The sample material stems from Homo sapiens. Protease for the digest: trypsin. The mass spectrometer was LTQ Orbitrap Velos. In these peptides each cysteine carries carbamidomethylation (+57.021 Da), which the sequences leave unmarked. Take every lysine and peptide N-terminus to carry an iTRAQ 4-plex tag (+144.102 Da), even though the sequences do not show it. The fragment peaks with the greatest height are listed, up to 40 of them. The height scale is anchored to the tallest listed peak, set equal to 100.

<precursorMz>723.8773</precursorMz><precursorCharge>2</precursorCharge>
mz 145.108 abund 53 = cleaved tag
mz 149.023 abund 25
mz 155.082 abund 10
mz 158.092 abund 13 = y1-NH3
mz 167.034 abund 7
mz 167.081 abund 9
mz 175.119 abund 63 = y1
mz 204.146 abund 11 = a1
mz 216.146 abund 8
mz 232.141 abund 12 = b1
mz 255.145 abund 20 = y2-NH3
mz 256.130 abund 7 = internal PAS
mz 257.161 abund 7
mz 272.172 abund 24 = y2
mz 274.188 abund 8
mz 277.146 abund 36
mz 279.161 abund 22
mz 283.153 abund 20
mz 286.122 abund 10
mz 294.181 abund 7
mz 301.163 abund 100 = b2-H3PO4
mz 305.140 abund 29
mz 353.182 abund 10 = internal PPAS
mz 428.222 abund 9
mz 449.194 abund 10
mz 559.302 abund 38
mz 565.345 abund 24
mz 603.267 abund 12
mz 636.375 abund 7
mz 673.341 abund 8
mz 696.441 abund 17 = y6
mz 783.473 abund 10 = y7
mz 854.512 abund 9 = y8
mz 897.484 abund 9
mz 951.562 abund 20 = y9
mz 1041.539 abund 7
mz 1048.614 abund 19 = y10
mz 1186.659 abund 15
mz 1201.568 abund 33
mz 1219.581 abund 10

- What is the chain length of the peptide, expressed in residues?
  Number of residues: 12.

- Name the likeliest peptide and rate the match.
  SS[Phospho]PPASPTIIPR, almost certain

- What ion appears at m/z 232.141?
  Assignment for m/z 232.141: b1, i.e. the first residue (S), charge 1+.

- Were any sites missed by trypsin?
  Count: 0.

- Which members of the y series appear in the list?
  y1, y2, y6, y7, y8, y9 and y10.